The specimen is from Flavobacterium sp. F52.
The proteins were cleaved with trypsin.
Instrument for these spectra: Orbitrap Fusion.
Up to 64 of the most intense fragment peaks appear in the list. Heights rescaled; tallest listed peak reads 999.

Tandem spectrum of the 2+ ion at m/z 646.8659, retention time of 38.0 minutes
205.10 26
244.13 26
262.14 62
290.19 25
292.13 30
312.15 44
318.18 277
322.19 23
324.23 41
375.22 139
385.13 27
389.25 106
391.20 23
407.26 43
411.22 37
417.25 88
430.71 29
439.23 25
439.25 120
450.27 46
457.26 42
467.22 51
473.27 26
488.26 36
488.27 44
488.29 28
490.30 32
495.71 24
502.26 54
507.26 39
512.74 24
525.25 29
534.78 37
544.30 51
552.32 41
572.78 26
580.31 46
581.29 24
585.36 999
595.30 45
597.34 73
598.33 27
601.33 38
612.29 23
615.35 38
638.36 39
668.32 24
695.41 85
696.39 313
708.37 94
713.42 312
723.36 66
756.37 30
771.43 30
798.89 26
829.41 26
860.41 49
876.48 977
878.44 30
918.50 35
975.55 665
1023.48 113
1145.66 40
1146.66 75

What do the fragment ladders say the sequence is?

Neutral mass 1291.717 Da (precursor m/z 646.8659, 2+).

y-ion ladder, read starting at the C-terminus, from H2O plus a proton (19.018):
y2 262.14: +243.12 = perhaps D + K, or R + S (order unknown)
y3 375.22: +113.08 = L/I
y5 585.36: +210.14 = perhaps L/I + P (order unknown)
y6 713.42: +128.06 = Q
y7 876.48: +163.06 = Y
y8 975.55: +99.07 = V
y10 1145.66: +170.11 = perhaps A + V, or G + L/I (order unknown)
Last y -> MH+ (whole peptide): 147.06 = F

b ions in order from the N-terminus, measured from a proton (1.007):
b2 205.10: +204.09 = perhaps F + G (order unknown)
b3 318.18: +113.08 = L/I
b4 417.25: +99.07 = V
b5 580.31: +163.06 = Y
b6 708.37: +128.06 = Q
b8 918.50: +210.13 = perhaps L/I + P (order unknown)
Interval from the last b ion to the full peptide (MH+ less H2O): 356.21 = a gap (residues unknown)

The complement of y 1145.66 lies 57.03 from b 205.10: G

Putting the steps together: FGLVYQ<210.13>L<243.12>. This is not a full sequence. I and L are not distinguished.

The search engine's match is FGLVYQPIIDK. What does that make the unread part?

210.13 = PI (calculated 210.137)
243.12 = DK (calculated 243.122)
Calculated mass 1291.718 Da; observed 1291.717 Da.

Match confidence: 0.99
Fragment ions:
205.10,b2
244.13,y2-H2O
262.14,y2
290.19,a3
292.13,internal YQ
318.18,b3
324.23,internal PII
375.22,y3
389.25,a4
417.25,b4
439.25,internal PIID
488.27,y8++
502.26,internal YQPI
552.32,a5
580.31,b5
585.36,y5
638.36,parent-NH3++
695.41,y6-H2O
696.39,y6-NH3
708.37,b6
713.42,y6
876.48,y7
918.50,b8
975.55,y8
1145.66,y10